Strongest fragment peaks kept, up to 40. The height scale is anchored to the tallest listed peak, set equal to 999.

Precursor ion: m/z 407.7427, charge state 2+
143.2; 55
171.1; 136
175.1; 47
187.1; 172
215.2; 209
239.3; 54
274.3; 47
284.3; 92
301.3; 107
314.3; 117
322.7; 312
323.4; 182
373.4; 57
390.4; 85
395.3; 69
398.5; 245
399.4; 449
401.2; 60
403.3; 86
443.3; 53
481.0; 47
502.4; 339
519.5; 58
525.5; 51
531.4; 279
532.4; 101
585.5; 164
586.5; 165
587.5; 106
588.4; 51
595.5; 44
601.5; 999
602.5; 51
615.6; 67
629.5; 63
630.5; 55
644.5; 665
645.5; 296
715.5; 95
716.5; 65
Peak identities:
| m/z | ion |
|---|---|
| 644.5 | y5+ |
| 322.7 | y5++ |
| 645.5 | y5+ isotope |
| 531.4 | y4+ |
| 171.1 | b2+ |
| 532.4 | y4+ isotope |
| 715.5 | y6+ |
| 284.3 | b3+ |
| 403.3 | y3+ |
| 395.3 | b4-NH3+ |
| 143.2 | a2+ |
| 525.5 | b5+ |
| 175.1 | y1+ |
Ranked matches:
* VALQIDR [98%]
Mods: none | Monoisotopic mass: 813.4709 Da | Mass error: -0.0 ppm | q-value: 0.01 | Order not fixed by the main ion series: none

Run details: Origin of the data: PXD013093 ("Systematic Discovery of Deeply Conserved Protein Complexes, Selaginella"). Origin (species): Selaginella moellendorffii. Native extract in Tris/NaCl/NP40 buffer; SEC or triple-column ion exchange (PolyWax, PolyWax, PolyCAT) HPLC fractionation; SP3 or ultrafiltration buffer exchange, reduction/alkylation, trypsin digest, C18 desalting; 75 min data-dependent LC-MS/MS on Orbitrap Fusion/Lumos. The sample: run type: fraction series; material: green tissue; extract: native protein extract, size exclusion chromatography; fraction: SEC fraction 04. The proteins had been digested by trypsin. The measurements were made on Orbitrap Fusion Lumos. Fragment tolerance: 0.5 m/z.